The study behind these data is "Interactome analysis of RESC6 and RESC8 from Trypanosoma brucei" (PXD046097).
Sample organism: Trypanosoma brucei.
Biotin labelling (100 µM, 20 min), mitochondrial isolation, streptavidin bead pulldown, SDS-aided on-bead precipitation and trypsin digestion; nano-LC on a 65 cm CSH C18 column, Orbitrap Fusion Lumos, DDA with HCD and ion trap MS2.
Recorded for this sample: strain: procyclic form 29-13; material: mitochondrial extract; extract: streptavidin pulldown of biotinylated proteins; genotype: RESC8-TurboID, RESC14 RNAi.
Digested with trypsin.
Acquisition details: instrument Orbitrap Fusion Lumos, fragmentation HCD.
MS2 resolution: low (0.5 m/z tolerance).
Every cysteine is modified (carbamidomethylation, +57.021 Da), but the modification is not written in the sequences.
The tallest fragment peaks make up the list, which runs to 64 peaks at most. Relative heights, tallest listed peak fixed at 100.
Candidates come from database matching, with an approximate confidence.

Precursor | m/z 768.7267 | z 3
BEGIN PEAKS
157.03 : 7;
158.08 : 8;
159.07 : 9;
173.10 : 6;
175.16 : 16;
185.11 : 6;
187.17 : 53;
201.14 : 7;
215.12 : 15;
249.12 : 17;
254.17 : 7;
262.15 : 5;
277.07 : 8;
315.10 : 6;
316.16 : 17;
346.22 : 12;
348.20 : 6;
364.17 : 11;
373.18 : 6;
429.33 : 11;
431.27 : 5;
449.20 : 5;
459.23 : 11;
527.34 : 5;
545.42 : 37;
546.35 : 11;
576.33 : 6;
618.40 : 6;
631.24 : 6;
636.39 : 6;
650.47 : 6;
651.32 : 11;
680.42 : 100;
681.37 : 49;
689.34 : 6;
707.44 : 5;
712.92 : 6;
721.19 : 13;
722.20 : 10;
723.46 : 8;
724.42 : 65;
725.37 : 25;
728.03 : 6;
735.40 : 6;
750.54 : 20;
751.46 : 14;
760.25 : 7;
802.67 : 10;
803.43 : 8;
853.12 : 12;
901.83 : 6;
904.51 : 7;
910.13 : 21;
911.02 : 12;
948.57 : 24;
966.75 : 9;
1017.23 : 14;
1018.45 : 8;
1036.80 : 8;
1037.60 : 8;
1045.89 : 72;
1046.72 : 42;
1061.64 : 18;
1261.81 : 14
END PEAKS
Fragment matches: 1045.89 y19^2 | 187.17 a2 | 910.13 y16^2 | 175.16 y1 | 215.12 b2 | 1017.23 y18^2 | 721.19 y13^2 | 853.12 y15^2 | 802.67 y14^2 | 966.75 y17^2 | 159.07 imm W | 158.08 y1-17 | 254.17 b3-18 | 157.03 y1-18 | 636.39 b12^2 | 373.18 b4
What it could be:
* TIGTLNTYGPRPEGAGVVWCR, 99%
Molecular formula: C101H158N30O30S
Bond coverage: 9 of 20
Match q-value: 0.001
From protein: Uncharacterized protein (Tb10.61.2210, Q388F2)
Location: 279-299
Measured neutral mass: 2303.158 Da
Residues whose order the peaks leave open: T1-I2, G9-P12, E13-C20